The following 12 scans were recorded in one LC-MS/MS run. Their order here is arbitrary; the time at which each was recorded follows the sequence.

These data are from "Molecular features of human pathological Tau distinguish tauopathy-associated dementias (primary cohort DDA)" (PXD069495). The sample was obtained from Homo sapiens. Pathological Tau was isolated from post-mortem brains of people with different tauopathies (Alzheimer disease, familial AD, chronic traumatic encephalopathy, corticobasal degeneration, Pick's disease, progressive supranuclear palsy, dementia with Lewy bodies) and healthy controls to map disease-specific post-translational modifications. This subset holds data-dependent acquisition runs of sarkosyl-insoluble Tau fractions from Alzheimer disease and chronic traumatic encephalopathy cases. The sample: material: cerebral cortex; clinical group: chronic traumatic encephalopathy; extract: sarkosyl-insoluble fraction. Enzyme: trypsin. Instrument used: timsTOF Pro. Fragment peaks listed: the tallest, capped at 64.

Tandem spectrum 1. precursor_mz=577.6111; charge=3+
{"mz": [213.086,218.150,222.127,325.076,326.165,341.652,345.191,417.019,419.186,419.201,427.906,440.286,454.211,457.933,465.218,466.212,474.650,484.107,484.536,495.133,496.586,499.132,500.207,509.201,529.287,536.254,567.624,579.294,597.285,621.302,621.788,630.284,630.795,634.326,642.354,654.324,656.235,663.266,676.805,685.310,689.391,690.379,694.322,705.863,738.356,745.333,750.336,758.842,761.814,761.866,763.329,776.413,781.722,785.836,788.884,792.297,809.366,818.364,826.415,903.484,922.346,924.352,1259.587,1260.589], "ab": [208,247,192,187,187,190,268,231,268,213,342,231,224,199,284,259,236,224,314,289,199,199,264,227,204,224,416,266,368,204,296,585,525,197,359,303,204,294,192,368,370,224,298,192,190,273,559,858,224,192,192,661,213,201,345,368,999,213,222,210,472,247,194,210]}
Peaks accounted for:
  419.186 y_3 +EDR
  663.266 y_5 +ED
  792.297 y_6 +E
  1259.587 y_10
  630.284 y_10 2+
  694.322 y_11 2+ +Q
  758.842 y_12 2+ +E
  809.366 y_13 2+ +T
  621.788 y_10-NH3 2+
  685.310 y_11-H2O 2+
  750.336 y_12-NH3 2+
  326.165 b_3-H2O
  1260.589 y_10 iso1
Top hit: ITEQPLKEEEDEDR
Certainty: 99%
Alternative assignments: nothing close
RT: 25.6 min

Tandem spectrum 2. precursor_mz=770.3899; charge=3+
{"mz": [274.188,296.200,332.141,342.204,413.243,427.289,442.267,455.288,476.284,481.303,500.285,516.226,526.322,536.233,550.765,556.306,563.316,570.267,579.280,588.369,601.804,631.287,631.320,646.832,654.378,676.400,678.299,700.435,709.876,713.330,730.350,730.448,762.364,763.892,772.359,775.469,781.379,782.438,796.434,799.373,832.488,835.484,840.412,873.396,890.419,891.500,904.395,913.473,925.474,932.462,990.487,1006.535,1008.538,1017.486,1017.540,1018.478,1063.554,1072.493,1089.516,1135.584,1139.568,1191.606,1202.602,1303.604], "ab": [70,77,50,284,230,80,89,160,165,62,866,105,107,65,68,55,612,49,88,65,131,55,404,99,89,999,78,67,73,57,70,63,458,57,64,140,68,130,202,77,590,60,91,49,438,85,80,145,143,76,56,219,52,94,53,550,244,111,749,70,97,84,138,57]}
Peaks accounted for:
  476.284 y_4
  563.316 y_5 +S
  676.400 y_6 +L
  775.469 y_7 +V
  832.488 y_8 +G
  1006.535 y_9 +C[+71.0371]
  1063.554 y_10 +G
  1191.606 y_12 +GA
  646.832 y_13 2+ +T
  442.267 b_4
  556.306 b_5 +N
  730.350 b_6 +C[+71.0371]
  904.395 b_7 +C[+71.0371]
  1017.486 b_8 +L
  1303.604 b_12
  1089.516 y_20-H2O 2+
  296.200 b_3-H2O
  713.330 b_6-NH3
Top hit: LSLQNC[+71.0371]C[+71.0371]LTGAGC[+71.0371]GVLSSTLR
Certainty: 99%
Alternative assignments: nothing close
RT: 75.3 min

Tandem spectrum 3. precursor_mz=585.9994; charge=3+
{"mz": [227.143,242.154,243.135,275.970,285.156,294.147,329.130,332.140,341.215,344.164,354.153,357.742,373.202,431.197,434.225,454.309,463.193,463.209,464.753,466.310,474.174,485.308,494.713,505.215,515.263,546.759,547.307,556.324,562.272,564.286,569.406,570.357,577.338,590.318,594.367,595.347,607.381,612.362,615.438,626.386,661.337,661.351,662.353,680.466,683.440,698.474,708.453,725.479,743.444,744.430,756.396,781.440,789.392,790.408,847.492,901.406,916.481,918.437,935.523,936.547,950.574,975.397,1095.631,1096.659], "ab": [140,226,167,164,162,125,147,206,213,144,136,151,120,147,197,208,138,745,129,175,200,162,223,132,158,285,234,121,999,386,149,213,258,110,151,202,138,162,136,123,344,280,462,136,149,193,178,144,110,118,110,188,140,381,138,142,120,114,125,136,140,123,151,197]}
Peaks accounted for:
  463.209 y_3 +NC[+71.0371]R
  562.272 y_4 +V
  661.351 y_5 +V
  789.392 y_6 +Q
  918.437 y_7 +E
  242.154 b_2 +QI
  341.215 b_3 +V
  454.309 b_4 +L
  612.362 b_6 +TG
  1095.631 b_10
  332.140 y_2-NH3
  901.406 y_7-NH3
  564.286 y_9-NH3 2+
  594.367 b_6-H2O
  595.347 b_6-NH3
  950.574 b_9-NH3
Top hit: QIVLTGILEQVVNC[+71.0371]R
Certainty: 99%
Alternative assignments: nothing close
RT: 95.1 min

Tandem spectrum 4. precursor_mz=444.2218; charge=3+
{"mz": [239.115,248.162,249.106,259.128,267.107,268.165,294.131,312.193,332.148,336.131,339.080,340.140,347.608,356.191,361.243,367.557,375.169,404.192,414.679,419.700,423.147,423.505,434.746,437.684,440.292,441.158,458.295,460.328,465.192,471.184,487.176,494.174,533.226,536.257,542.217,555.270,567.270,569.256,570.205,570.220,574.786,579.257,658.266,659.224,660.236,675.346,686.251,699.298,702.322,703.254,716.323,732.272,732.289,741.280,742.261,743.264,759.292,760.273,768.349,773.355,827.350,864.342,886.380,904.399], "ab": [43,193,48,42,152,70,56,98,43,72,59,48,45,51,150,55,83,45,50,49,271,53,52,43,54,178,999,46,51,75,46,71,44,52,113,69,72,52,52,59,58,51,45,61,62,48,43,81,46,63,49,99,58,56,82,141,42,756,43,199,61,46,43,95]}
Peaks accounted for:
  248.162 y_2 +TK
  361.243 y_3 +I
  458.295 y_4 +P
  267.107 b_2 +EH
  441.158 b_3 +C[+71.0371]
  703.254 b_5 +FD
  760.273 b_6 +G
  440.292 y_4-H2O
  423.147 b_3-H2O
  570.220 b_4-H2O
  742.261 b_6-H2O
  239.115 a_2
  732.272 a_6
  268.165 int(GIP)
  312.193 int(PIT)
  494.174 int(C[+71.0371]FDG)
Top hit: EHC[+71.0371]FDGIPITK
Certainty: 99%
Alternative assignments: nothing close
RT: 42.7 min

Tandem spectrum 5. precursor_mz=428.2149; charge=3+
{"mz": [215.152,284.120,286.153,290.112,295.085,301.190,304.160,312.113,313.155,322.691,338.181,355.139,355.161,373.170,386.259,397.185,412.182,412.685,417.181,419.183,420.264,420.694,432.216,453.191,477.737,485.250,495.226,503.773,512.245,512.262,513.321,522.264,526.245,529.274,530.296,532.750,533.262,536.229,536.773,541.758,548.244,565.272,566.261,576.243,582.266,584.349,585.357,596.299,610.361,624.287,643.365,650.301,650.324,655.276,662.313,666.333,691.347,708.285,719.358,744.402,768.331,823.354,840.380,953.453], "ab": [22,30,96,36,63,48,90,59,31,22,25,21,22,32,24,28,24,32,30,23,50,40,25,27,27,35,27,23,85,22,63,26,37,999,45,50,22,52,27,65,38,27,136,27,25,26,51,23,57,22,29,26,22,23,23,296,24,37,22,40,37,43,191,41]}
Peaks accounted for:
  304.160 y_2 +ER
  432.216 y_3 +Q
  529.274 y_4 +P
  666.333 y_5 +H
  840.380 y_6 +C[+71.0371]
  420.694 y_6 2+
  541.758 y_8 2+ +EI
  286.153 y_2-H2O
  512.245 y_4-NH3
  823.354 y_6-NH3
  412.182 y_6-NH3 2+
  532.750 y_8-H2O 2+
  284.120 int(C[+71.0371]H-CO)
  312.113 int(C[+71.0371]H)
  355.161 int(PQE)
  417.181 int(EIC[+71.0371])
Top hit: SLEIC[+71.0371]HPQER
Certainty: 99%
Alternative assignments: nothing close
RT: 21.7 min

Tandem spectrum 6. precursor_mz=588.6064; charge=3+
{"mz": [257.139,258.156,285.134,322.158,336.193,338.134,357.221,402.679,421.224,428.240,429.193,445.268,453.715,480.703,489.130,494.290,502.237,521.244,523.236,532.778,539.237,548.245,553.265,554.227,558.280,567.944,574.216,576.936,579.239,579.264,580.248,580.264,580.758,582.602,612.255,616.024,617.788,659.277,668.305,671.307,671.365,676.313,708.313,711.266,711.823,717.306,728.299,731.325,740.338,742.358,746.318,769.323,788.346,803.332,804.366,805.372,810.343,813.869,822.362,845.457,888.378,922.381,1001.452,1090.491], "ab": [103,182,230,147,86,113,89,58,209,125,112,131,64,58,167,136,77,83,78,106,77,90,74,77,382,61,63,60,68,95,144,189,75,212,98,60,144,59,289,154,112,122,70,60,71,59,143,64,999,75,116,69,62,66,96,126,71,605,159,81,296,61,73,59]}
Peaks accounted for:
  445.268 y_4
  804.366 y_7 +DED
  402.679 y_7 2+
  553.265 y_10 2+ +SIT
  617.788 y_11 2+ +E
  668.305 y_12 2+ +T
  711.823 y_13 2+ +S
  740.338 y_14 2+ +G
  813.869 y_15 2+ +F
  285.134 b_2 +HF
  429.193 b_4 +GS
  659.277 b_6 +TE
  746.318 b_7 +S
  717.306 b_14 2+
  428.240 y_4-NH3
  888.378 y_8-NH3
  1001.452 y_9-NH3
  731.325 y_14-H2O 2+
  805.372 y_15-NH3 2+
  728.299 b_7-H2O
  257.139 a_2
  582.602 p-H2O 3+
Top hit: HFGSTESITDEDGGRR
Certainty: 99%
Alternative assignments: nothing close
RT: 20.2 min

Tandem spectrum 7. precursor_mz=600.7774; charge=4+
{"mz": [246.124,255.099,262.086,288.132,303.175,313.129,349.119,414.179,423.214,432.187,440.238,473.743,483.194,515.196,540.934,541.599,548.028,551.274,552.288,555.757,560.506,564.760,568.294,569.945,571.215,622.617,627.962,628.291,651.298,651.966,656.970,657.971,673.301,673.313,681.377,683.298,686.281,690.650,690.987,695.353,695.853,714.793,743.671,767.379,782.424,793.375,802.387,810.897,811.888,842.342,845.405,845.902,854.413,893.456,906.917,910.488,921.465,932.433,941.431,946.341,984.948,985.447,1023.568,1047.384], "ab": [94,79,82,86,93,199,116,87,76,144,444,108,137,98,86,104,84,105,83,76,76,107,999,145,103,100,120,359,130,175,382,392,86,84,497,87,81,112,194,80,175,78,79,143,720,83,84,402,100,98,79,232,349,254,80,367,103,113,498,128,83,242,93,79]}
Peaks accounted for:
  303.175 y_2 +QR
  440.238 y_3 +H
  568.294 y_4 +Q
  681.377 y_5 +I
  782.424 y_6 +T
  910.488 y_7 +Q
  1023.568 y_8 +I
  695.353 y_11 2+ +HDN
  767.379 y_13 2+ +GS
  810.897 y_14 2+ +S
  540.934 y_14 3+
  854.413 y_15 2+ +S
  569.945 y_15 3+
  941.431 y_16 2+ +C[+71.0371]
  627.962 y_16 3+
  984.948 y_17 2+ +S
  656.970 y_17 3+
  690.650 y_18 3+ +T
  564.760 y_19 4+ +W
  432.187 b_4
  423.214 y_3-NH3
  551.274 y_4-NH3
  893.456 y_7-NH3
  802.387 y_14-NH3 2+
  845.405 y_15-H2O 2+
  845.902 y_15-NH3 2+
  932.433 y_16-H2O 2+
  313.129 b_3-H2O
  414.179 b_4-H2O
  262.086 int(SC[+71.0371])
  288.132 int(WT)
  349.119 int(SC[+71.0371]S)
  690.987 y_18 3+ iso1
Top hit: GSWTSC[+71.0371]SSGSHDNIQTIQHQR
Certainty: 99%
Alternative assignments: nothing close
RT: 27.2 min

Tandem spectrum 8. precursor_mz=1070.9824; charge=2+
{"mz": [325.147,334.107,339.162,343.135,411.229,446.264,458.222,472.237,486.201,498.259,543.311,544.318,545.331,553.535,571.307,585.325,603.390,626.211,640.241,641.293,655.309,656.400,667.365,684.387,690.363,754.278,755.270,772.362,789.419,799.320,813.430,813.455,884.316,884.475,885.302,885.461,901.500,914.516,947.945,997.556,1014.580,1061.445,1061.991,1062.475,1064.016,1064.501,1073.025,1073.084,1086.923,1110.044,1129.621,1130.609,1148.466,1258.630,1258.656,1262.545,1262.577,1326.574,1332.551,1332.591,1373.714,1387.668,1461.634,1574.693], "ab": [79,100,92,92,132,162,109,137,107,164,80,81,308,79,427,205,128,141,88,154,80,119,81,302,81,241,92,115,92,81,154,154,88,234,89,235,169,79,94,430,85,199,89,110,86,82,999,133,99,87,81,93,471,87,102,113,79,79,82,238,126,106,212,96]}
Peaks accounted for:
  446.264 y_4
  545.331 y_5 +V
  901.500 y_8 +DQI
  1014.580 y_9 +I
  1129.621 y_10 +D
  1258.656 y_11 +E
  1387.668 y_12 +E
  947.945 y_16 2+
  334.107 b_3 +MDS
  626.211 b_5 +YE
  754.278 b_6 +Q
  884.475 y_8-NH3
  997.556 y_9-NH3
  1061.991 p-H2O 2+
  1062.475 p-NH3 2+
Top hit: MDSYEQEEDIDQIVAEVK
Certainty: 99%
Alternative assignments: nothing close
RT: 79.0 min

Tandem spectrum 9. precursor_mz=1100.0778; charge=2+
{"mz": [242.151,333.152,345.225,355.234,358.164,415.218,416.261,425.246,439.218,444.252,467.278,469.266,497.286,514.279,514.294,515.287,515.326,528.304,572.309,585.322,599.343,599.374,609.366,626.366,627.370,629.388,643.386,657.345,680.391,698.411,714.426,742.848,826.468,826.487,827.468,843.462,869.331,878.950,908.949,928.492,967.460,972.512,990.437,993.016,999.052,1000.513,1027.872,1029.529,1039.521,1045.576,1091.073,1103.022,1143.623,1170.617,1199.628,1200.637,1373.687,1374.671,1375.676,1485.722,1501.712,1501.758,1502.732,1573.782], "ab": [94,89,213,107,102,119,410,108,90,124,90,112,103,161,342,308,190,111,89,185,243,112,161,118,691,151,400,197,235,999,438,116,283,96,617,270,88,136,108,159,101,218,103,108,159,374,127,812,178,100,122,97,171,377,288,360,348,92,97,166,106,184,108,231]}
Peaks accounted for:
  345.225 y_3 +AVR
  416.261 y_4 +A
  515.326 y_5 +V
  643.386 y_6 +Q
  714.426 y_7 +A
  843.462 y_8 +E
  972.512 y_9 +E
  1029.529 y_10 +G
  1199.628 y_12 +GL
  1373.687 y_13 +C[+71.0371]
  1501.758 y_14 +Q
  878.950 y_17 2+ +ALA
  928.492 y_18 2+ +V
  993.016 y_19 2+ +E
  514.294 b_5
  627.370 b_6 +L
  698.411 b_7 +A
  826.468 b_8 +Q
  1000.513 b_9 +C[+71.0371]
  1170.617 b_11 +GL
  1485.722 b_14 +GEE
  626.366 y_6-NH3
  425.246 b_4-H2O
  609.366 b_6-H2O
  680.391 b_7-H2O
  1039.521 b_10-H2O
  599.374 a_6
  1091.073 p-H2O 2+
  242.151 int(VAA)
  355.234 int(VALA)
  1200.637 y_12 iso1
Top hit: TLEVALAQC[+71.0371]GLGEEAQVAAVR
Certainty: 99%
Alternative assignments: nothing close
RT: 76.4 min

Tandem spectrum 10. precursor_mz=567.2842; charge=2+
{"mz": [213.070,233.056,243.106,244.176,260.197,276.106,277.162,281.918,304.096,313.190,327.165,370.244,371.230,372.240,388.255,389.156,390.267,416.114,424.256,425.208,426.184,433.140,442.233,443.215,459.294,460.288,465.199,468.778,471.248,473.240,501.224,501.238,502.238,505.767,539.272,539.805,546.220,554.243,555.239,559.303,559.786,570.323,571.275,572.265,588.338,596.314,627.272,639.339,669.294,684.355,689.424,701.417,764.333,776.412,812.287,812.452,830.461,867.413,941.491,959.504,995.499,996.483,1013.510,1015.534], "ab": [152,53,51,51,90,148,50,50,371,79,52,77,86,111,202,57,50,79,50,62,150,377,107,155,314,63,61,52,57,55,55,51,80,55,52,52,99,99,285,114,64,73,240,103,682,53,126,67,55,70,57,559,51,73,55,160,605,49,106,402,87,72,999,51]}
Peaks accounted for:
  260.197 y_2 +LK
  388.255 y_3 +Q
  459.294 y_4 +A
  588.338 y_5 +E
  701.417 y_6 +L
  830.461 y_7 +E
  959.504 y_8 +E
  304.096 b_2 +C[+71.0371]E
  433.140 b_3 +E
  546.220 b_4 +L
  370.244 y_3-H2O
  371.230 y_3-NH3
  570.323 y_5-H2O
  812.452 y_7-H2O
  941.491 y_8-H2O
  471.248 y_8-H2O 2+
  442.233 int(LEAQ)
  443.215 int(ELEA)
Top hit: C[+71.0371]EELEAQLK
Certainty: 99%
Alternative assignments: nothing close
RT: 31.4 min

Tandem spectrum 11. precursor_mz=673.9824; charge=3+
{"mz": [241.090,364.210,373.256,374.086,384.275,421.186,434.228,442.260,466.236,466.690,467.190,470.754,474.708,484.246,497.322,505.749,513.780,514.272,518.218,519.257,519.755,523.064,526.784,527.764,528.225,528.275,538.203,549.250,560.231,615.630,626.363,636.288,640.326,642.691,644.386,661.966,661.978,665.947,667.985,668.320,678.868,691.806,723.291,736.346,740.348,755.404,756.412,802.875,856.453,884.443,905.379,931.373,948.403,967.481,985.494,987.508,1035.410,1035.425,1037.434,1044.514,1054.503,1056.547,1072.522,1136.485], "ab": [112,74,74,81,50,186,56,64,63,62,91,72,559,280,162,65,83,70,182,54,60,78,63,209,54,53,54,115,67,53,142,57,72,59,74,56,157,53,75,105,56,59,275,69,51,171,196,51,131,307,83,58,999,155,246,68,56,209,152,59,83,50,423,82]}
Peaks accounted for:
  421.186 y_3 +MDR
  549.250 y_4 +Q
  723.291 y_5 +C[+71.0371]
  948.403 y_7 +PQ
  474.708 y_7 2+
  1035.425 y_8 +S
  518.218 y_8 2+
  1136.485 y_9 +T
  497.322 b_4
  626.363 b_5 +E
  755.404 b_6 +E
  884.443 b_7 +E
  985.494 b_8 +T
  1072.522 b_9 +S
  736.346 b_12 2+ +PQC[+71.0371]
  931.373 y_7-NH3
  560.231 y_9-NH3 2+
  967.481 b_8-H2O
  484.246 b_8-H2O 2+
  1054.503 b_9-H2O
  527.764 b_9-H2O 2+
  640.326 b_11-H2O 2+
  856.453 a_7
  667.985 p-H2O 3+
  528.225 int(PQC[+71.0371]Q)
  668.320 p-H2O 3+ iso1
Top hit: RILNEEETSPQC[+71.0371]QMDR
Certainty: 99%
Alternative assignments: nothing close
RT: 31.3 min

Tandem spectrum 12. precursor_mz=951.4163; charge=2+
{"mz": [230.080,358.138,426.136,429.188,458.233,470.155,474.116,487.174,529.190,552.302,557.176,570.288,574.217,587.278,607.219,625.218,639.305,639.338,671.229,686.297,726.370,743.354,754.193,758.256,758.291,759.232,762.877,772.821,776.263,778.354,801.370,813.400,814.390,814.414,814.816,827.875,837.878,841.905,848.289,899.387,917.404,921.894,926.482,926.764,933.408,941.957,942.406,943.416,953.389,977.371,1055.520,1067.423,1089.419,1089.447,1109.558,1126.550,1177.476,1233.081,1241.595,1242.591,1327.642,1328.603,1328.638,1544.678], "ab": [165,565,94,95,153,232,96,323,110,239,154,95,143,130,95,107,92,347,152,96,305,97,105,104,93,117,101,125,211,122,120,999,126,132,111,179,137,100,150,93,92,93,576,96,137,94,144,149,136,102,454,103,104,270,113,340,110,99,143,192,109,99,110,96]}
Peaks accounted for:
  552.302 y_4
  639.338 y_5 +S
  726.370 y_6 +S
  813.400 y_7 +S
  926.482 y_8 +L
  1055.520 y_9 +E
  1126.550 y_10 +A
  1241.595 y_11 +D
  1328.638 y_12 +S
  1544.678 y_14 +ES
  230.080 b_2 +DN
  358.138 b_3 +Q
  487.174 b_4 +E
  574.217 b_5 +S
  776.263 b_7 +SD
  1089.447 b_10 +AEL
  1109.558 y_10-NH3
  827.875 y_15-H2O 2+
  470.155 b_4-NH3
  557.176 b_5-NH3
  758.256 b_7-H2O
  759.232 b_7-NH3
  942.406 p-H2O 2+
  1242.591 y_11 iso1
Top hit: DNQESSDAELSSSEYIK
Certainty: 99%
Alternative assignments: nothing close
RT: 44.4 min